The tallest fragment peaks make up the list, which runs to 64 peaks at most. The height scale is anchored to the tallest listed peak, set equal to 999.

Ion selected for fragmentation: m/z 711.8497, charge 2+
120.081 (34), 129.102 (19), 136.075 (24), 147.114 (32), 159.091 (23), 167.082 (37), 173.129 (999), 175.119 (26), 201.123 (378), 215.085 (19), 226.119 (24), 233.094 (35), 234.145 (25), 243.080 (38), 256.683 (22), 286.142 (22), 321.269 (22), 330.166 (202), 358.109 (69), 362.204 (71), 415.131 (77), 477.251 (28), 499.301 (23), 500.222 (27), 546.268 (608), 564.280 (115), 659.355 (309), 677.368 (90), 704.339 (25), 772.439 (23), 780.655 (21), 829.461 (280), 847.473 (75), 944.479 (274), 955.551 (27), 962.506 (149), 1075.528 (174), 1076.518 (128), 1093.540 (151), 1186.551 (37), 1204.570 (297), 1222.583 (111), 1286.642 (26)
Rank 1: SIEMDGLLW[Oxidation]GASK
Confidence in the match: 90%
Monoisotopic mass: 1421.6861 Da; Error: -0.9 ppm; Intensity explained: 88%; Bond coverage: 9 of 12; Source protein: Elongation factor 1-beta' (LOC113507643, A0A7E5WZM8); Location: 163-175; Species: Trichoplusia ni
Annotated peaks:
| m/z | ion |
|---|---|
| 147.114 | y1 |
| 234.145 | y2 |
| 362.204 | y4 |
| 564.280 | y5 |
| 677.368 | y6 |
| 847.473 | y8 |
| 962.506 | y9 |
| 1093.540 | y10 |
| 1222.583 | y11 |
| 201.123 | b2 |
| 330.166 | b3 |
| 129.102 | y1-H2O |
| 546.268 | y5-H2O |
| 659.355 | y6-H2O |
| 772.439 | y7-H2O |
| 829.461 | y8-H2O |
| 944.479 | y9-H2O |
| 1075.528 | y10-H2O |
| 1076.518 | y10-NH3 |
| 1204.570 | y11-H2O |
| 173.129 | a2 |
| 286.142 | internal DGL |
| 159.091 | imm. W |

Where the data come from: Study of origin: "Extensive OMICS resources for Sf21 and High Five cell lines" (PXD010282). Organisms in this study: Spodoptera frugiperda and Trichoplusia ni. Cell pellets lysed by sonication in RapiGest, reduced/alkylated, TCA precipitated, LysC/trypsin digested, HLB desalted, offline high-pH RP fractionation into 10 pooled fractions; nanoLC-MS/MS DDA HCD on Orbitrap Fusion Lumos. Sample conditions: strain: High Five; material: cells; extract: tryptic peptides, high pH reversed-phase prefractionated; method: MaxQuant Andromeda peak list, HCD FTMS. Peptides were produced with trypsin as the protease. The peak lists were processed by MaxQuant, which moves fragments of known charge to their 1+ m/z.